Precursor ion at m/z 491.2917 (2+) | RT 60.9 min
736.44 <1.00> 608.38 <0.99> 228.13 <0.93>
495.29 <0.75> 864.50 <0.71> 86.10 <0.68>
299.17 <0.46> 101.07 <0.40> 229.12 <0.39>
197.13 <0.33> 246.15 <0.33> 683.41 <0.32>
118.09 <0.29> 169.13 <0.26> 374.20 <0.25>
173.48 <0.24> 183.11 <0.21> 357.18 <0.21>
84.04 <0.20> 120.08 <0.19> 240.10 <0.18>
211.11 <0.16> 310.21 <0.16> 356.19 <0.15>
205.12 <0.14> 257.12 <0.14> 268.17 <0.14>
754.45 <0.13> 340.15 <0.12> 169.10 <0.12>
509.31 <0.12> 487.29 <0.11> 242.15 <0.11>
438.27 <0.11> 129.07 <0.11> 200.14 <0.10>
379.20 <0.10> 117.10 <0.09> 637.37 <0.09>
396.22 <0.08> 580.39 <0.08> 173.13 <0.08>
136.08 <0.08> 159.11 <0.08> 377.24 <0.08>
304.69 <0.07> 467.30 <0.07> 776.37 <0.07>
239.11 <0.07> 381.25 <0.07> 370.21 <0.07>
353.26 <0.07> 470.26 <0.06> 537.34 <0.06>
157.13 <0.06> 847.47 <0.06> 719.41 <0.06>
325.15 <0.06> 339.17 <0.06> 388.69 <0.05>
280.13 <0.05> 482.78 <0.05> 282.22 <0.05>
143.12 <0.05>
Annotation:
118.09 → y1
246.15 → y2
374.20 → y3
487.29 → y4
683.41 → y6
754.45 → y7
228.13 → b2
299.17 → b3
396.22 → b4
495.29 → b5
608.38 → b6
736.44 → b7
864.50 → b8
229.12 → y2-NH3
356.19 → y3-H2O
357.18 → y3-NH3
470.26 → y4-NH3
211.11 → b2-NH3
379.20 → b4-NH3
719.41 → b7-NH3
847.47 → b8-NH3
200.14 → a2
467.30 → a5
580.39 → a6
482.78 → prec-NH3²⁺
169.10 → int AP
169.13 → int PV-CO
197.13 → int PV
242.15 → int IQ
257.12 → int QQ
268.17 → int APV
310.21 → int PVI
370.21 → int IQQ
381.25 → int APVI
438.27 → int PVIQ
86.10 → imm. L/I
101.07 → imm. Q
Sequence: VQAPVIQQV (almost certain)
Mods: none | Elemental formula: C44H76N12O13 | Intensity explained: 79% | Cleavages seen: 7 of 8

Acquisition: The analysed material came from Homo sapiens. Recorded for this sample: run type: fraction series; strain: SK-N-MC expressing HLA-A*02:01; material: cells; health: Ewing sarcoma; treatment: untreated; extract: HLA class I peptides (bb7.2 immunoprecipitation); fraction: 6. Protease digestion: not performed. The experiment used Orbitrap Fusion as its mass spectrometer.